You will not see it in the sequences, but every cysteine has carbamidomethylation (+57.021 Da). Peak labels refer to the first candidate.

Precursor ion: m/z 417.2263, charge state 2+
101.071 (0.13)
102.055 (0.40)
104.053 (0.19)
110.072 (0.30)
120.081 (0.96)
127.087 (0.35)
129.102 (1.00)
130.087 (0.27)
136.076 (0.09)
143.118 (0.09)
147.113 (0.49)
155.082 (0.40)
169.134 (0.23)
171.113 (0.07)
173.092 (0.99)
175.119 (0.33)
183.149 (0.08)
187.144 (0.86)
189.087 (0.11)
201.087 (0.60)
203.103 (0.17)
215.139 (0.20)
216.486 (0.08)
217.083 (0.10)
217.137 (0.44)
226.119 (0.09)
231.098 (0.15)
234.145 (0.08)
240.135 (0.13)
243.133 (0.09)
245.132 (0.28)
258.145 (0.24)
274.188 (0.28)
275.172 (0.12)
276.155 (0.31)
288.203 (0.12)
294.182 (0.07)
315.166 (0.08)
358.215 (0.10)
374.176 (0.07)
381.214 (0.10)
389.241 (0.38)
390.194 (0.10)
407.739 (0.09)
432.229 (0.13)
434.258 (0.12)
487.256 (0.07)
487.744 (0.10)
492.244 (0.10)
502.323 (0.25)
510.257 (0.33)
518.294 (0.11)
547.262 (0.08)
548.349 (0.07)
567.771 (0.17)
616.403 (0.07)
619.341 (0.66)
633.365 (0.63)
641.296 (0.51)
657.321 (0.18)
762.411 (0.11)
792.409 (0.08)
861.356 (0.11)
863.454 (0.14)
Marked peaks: y1 +K (147.113); y2 +E (276.155); y3 +I (389.241); y4 +I (502.323); y5 +M (633.365); y6 +E (762.411); b2 +AE (201.087); y1-H2O (129.102); y1-NH3 (130.087); y2-H2O (258.145); a2 (173.092); internal MII (358.215); internal EMI (374.176); internal EMII (487.256); immonium E (102.055); immonium M (104.053)
First choice: AEMIIEK
Chance of being right: 0.99
Could also be: none
Formula: C36H64N8O12S
Calculated mass: 832.4364 Da
Explained intensity: 39%
Bonds covered: 6 of 6
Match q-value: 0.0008
Protein's organism: Mus musculus
Precursor neutral mass: 832.438 Da
Order not shown by the fragments: none

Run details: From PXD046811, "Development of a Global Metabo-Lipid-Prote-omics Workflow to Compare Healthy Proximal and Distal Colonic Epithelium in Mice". Sample organism: Mus musculus. Recorded for this sample: genotype: wild type; health: healthy. Digested with trypsin. Data were collected with HCD fragmentation on Q Exactive HF-X.